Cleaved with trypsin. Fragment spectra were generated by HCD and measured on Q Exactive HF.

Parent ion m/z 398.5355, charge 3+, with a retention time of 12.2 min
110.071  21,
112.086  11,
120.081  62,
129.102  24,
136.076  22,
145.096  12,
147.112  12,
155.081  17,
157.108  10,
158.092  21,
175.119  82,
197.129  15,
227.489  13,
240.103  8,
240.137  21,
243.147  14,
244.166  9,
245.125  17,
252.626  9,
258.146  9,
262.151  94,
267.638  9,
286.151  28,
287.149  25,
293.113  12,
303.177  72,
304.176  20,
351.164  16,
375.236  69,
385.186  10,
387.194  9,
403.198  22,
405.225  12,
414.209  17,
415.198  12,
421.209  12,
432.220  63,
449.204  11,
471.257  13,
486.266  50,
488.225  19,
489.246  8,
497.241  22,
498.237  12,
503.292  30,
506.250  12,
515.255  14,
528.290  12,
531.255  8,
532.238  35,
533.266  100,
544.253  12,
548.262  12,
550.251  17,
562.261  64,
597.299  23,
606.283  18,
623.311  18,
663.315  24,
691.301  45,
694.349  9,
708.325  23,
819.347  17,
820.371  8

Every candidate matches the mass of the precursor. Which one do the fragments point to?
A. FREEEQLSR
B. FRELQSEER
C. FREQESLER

A = FREEEQLSR.

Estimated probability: 0.99
Assignments: 112.086 = immonium R-NH3; 120.081 = immonium F; 157.108 = y1-H2O; 158.092 = y1-NH3; 175.119 = y1; 243.147 = y4-H2O^2; 245.125 = y2-NH3; 262.151 = y2; 286.151 = RE internal; 287.149 = b2-NH3; 304.176 = b2; 375.236 = y3; 405.225 = a3; 486.266 = y4-NH3; 503.292 = y4; 515.255 = y8-NH3^2; 544.253 = b4-H2O; 562.261 = b4; 597.299 = parent^2; 691.301 = b5